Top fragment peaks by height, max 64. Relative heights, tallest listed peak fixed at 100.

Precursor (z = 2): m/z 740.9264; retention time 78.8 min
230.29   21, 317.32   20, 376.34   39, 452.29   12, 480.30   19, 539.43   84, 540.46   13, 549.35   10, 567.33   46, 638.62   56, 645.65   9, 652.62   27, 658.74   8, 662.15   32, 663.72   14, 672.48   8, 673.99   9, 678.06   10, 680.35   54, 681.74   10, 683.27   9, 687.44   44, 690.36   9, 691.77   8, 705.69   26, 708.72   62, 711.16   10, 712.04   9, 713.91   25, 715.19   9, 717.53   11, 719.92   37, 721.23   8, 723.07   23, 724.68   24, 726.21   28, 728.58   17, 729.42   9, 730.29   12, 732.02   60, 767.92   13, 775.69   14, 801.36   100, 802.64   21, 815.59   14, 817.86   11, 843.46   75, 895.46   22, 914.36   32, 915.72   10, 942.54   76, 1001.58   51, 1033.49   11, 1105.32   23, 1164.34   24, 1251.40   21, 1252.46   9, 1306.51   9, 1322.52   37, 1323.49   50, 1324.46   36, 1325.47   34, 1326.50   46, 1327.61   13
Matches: {"(tmt)-SYSIYVYK(tmt)": "near certain"}
Modifications: a TMT 6/10/11-plex tag on the N-terminus and a TMT 6/10/11-plex tag on K8 | Molecular formula: C66[13C]8H111N11[15N]2O18 | Error: +0.2 ppm | Bond coverage: 7 of 7 | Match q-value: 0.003 | Order not fixed by the main ion series: none
Peak assignments: 317.32 = b1, 376.34 = y1, 452.29 = a2, 480.30 = b2, 539.43 = y2, 540.46 = y2 M+1, 549.35 = b3-H2O, 567.33 = b3, 638.62 = y3, 680.35 = b4, 732.02 = prec-H2O(2+), 801.36 = y4, 843.46 = b5, 942.54 = b6, 1001.58 = y6

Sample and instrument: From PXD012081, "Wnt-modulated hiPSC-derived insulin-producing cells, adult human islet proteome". Organism of origin: Homo sapiens. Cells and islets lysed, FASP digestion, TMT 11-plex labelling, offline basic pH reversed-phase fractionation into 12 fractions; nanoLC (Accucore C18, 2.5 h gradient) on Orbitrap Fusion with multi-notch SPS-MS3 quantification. The proteins had been digested by trypsin. Which instrument and fragmentation? Orbitrap Fusion and CID. Fragments were measured at unit resolution, so match them within 0.5 m/z.